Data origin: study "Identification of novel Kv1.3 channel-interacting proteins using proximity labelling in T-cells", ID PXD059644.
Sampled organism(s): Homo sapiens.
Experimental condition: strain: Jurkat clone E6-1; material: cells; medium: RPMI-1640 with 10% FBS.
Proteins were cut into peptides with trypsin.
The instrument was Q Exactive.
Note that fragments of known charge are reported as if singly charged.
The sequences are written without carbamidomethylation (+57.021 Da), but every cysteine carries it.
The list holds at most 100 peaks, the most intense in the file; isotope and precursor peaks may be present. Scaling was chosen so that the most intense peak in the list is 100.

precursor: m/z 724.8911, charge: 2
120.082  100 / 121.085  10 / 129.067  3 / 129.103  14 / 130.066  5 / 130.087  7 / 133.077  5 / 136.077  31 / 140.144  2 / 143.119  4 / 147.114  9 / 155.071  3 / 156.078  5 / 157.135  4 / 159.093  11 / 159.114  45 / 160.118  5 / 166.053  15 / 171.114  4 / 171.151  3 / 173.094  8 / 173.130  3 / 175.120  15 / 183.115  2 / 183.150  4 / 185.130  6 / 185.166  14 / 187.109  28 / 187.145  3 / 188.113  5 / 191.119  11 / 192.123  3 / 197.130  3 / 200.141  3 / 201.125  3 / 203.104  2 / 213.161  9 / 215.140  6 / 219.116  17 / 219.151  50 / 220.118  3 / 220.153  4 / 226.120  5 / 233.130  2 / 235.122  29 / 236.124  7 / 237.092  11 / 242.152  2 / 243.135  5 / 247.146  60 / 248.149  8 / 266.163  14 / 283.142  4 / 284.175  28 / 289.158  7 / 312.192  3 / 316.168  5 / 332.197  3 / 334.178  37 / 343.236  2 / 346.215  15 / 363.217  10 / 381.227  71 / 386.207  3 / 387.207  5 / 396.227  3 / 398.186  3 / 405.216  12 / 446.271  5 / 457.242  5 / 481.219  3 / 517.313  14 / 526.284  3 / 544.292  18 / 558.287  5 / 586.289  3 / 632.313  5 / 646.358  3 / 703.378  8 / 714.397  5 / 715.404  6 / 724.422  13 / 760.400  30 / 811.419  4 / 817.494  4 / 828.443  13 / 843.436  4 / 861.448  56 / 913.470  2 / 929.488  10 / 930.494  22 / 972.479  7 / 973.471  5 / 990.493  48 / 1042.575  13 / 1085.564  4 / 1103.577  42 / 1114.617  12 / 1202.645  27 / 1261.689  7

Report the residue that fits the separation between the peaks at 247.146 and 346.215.
The two peaks differ by 99.069; this matches valine (V), residue mass 99.068.

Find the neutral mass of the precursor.
From (m/z − 1.00728) × 2 we get 1447.768 Da.

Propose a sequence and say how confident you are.
FVVLETGGEAGITR - 0.99

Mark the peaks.
120.082: Imm-F
247.146: b_2
861.448: y_9
219.151: a_2
990.493: y_10
1103.577: y_11
760.400: y_8
1202.645: y_12
346.215: b_3
175.120: y_1
517.313: y_5
185.166: int VL-CO
121.085: Imm-F+i
213.161: int VL
703.378: y_7
248.149: b_2+i
972.479: y_10-H2O
215.140: int IT
243.135: int LE
446.271: y_4
973.471: y_10-NH3
220.153: a_2+i
143.119: int GI-CO
171.114: int GI
843.436: y_9-H2O
1085.564: y_11-H2O
187.145: int IT-CO
129.067: int AG
197.130: int IT-H2O
646.358: y_6
242.152: int AGI